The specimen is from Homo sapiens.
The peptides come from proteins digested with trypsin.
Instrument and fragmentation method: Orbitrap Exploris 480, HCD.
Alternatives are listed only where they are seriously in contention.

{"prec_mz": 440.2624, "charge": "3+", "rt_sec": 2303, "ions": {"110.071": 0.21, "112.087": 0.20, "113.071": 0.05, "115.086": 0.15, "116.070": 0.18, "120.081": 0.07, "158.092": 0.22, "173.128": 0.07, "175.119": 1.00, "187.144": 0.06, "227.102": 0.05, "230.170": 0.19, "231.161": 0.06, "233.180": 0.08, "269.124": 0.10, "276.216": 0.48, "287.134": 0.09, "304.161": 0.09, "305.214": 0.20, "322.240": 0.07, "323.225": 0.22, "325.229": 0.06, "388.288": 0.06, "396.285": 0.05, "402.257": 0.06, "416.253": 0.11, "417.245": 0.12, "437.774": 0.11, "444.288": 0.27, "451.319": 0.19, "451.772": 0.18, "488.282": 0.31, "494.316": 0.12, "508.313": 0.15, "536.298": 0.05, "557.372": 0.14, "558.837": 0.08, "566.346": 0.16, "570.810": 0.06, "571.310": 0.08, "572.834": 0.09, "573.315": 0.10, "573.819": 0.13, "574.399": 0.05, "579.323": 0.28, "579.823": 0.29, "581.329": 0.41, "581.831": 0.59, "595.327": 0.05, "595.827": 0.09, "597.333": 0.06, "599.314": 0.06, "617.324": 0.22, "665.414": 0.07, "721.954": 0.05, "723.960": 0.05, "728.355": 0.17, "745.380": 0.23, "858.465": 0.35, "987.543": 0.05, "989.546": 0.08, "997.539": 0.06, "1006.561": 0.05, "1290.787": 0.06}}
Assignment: [+304.2071]-RLQEALER 99%
Modifications: a TMTpro tag on the N-terminus; Chemical formula: C50[13C]7H100N16[15N]2O17; Error: -2.7 ppm; Matched intensity: 41%; Backbone bonds with an ion: 7 of 7; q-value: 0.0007; Species: Homo sapiens; Observed mass: 1317.765 Da; Order not shown by the fragments: none
Interpreted peaks: immonium R-NH3 at 112.087; y1-NH3 at 158.092; y1 at 175.119; b1²⁺ at 231.161; y2-NH3 at 287.134; y2 at 304.161; cleaved tag at 305.214; b4²⁺ at 416.253; y3 at 417.245; b5²⁺ at 451.772; y4 at 488.282; b6²⁺ at 508.313; b2-NH3 at 557.372; b7²⁺ at 572.834; b2 at 574.399; y5-H2O at 599.314; y5 at 617.324; y6-NH3 at 728.355; y6 at 745.380; y7 at 858.465